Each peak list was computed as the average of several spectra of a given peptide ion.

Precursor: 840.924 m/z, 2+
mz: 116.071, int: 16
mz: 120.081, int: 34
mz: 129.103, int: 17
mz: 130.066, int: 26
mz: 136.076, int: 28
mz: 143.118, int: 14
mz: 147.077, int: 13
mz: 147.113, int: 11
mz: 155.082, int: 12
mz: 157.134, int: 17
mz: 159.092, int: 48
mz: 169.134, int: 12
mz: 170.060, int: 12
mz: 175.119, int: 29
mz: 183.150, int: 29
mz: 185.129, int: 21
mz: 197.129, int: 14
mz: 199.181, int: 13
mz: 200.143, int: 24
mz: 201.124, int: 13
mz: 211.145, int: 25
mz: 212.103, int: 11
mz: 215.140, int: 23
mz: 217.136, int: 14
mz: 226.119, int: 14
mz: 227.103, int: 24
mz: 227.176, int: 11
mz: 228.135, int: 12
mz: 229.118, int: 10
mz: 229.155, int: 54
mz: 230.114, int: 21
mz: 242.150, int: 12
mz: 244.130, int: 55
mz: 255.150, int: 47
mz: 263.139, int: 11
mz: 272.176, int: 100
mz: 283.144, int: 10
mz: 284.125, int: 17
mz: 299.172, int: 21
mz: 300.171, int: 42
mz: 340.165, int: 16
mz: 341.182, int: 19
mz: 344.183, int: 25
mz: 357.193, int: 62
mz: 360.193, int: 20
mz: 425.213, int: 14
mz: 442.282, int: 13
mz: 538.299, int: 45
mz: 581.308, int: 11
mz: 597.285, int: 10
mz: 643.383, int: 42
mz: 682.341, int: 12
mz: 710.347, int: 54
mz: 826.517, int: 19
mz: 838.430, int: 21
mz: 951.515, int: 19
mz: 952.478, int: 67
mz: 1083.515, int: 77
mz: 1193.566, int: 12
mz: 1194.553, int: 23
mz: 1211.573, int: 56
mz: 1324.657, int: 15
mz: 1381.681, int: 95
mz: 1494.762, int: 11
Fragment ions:
175.119  y1
425.213  y3
538.299  y4
710.347  y6
952.478  y8
1083.515  y9
1211.573  y10
1324.657  y11
1381.681  y12
1494.762  y13
300.171  b2
357.193  b3
1193.566  y10-H2O
1194.553  y10-NH3
597.285  y10-H2O^2+
682.341  y12-H2O^2+
581.308  b5-NH3
272.176  a2
201.124  int(DI-CO)
229.118  int(DI)
242.150  int(LQ)
299.172  int(GLQ)
136.076  immonium Y
159.092  immonium W
ID: WLGLQMLEGDIYSR - 99%
PTMs: none
Formula: C76H117N19O22S
Calculated monoisotopic mass: 1679.8341 Da
Intensity explained: 51%
Species: Escherichia coli

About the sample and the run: Taxon: Escherichia coli. The experiment used HCD for fragmentation.